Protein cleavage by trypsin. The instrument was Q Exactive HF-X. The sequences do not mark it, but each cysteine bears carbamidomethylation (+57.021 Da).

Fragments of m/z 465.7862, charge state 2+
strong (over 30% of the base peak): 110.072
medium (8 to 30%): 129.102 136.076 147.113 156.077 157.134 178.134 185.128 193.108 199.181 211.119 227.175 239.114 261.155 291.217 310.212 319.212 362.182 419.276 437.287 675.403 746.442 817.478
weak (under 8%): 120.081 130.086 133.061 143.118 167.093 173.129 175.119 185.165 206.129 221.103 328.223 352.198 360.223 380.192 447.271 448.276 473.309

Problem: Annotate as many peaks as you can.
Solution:
  147.113 y1 +K
  448.276 y4 +STI
  675.403 y6 +NL
  746.442 y7 +A
  817.478 y8 +A
  185.128 b2 +LA
  129.102 y1-H2O
  130.086 y1-NH3
  352.198 b4-H2O
  157.134 a2

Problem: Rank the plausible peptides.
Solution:
* LAANLSTIK: firm

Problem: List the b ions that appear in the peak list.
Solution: b2.